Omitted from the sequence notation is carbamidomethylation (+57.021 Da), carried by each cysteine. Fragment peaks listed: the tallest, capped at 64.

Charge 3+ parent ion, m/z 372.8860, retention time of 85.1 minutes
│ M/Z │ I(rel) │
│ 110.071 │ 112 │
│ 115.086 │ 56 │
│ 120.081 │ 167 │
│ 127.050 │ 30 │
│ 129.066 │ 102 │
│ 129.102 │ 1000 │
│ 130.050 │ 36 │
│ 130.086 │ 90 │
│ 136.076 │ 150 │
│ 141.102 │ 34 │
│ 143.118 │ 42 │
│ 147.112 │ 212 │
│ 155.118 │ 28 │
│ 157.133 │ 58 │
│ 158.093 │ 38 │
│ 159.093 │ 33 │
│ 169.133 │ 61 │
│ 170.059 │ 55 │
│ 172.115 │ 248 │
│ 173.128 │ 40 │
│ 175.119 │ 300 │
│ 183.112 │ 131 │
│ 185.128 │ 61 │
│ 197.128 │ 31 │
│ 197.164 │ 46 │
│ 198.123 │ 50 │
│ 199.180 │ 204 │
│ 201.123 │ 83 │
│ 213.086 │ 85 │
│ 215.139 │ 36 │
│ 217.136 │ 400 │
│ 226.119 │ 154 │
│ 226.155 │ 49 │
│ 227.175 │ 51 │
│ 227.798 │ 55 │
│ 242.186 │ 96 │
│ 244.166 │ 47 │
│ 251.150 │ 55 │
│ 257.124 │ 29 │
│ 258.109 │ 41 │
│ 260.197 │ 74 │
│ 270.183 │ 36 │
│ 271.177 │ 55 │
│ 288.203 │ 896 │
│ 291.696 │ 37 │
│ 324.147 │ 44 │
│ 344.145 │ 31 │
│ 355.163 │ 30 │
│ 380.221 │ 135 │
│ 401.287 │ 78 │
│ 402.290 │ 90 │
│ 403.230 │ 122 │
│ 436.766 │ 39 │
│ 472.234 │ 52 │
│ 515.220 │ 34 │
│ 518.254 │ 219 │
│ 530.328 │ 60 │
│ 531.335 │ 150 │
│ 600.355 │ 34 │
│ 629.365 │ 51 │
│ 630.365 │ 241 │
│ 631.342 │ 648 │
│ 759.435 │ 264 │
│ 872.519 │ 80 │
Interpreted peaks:
  158.093 y1-NH3
  175.119 y1
  217.136 a2
  271.177 y2-NH3
  288.203 y2
  344.145 internal-IDD
  380.221 y6++
  403.230 y3
  436.766 y7++
  518.254 y4
  631.342 y5
  759.435 y6
  872.519 y7
Top candidate: MILKIDDIR
Match probability: 99%
Modifications: none
Calculated monoisotopic mass: 1115.6373 Da
Precursor mass error: -1.0 ppm
Bonds covered: 7 of 8
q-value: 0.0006
Protein: T-complex protein 1 subunit epsilon (Cct5, P80316)
Species: Mus musculus
Neutral mass: 1115.636 Da

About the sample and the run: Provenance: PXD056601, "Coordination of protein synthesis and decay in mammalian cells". The specimen is from Mus musculus. Proteins were cut into peptides with trypsin. Spectra were acquired by HCD fragmentation; the instrument was Orbitrap Exploris 480.